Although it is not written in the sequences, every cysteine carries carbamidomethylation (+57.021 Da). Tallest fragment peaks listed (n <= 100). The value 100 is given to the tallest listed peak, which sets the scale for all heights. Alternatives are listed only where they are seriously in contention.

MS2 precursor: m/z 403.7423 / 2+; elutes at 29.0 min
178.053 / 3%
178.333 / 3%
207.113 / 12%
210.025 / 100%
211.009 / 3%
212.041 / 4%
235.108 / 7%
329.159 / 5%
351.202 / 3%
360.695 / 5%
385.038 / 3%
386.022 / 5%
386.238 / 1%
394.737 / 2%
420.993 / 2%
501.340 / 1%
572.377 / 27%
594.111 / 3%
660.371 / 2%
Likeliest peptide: SFAQLLK, 95%
Modifications: none
Formula: C38H63N9O10
Precursor mass error: +0.3 ppm
Explained intensity: 27%
Cleavages seen: 3 of 6
Precursor neutral mass: 805.470 Da
Residues the ladder does not order: S1-F2, Q4-L6
Assigned peaks:
ion	m/z
a2	207.113
b2	235.108
prec-H2O++	394.737
y4	501.340
y5	572.377
b6	660.371

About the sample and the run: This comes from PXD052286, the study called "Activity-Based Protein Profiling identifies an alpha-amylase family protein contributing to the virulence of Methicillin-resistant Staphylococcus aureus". Taxon: Staphylococcus aureus. Experimental condition: strain: USA300 JE2; material: cells; medium: tryptic soy agar with 100 mM MgCl2; time: 24 h growth; extract: streptavidin enrichment of probe-labelled proteins. Protease: trypsin. The mass spectrometer used was LTQ Orbitrap, with CID as the fragmentation method.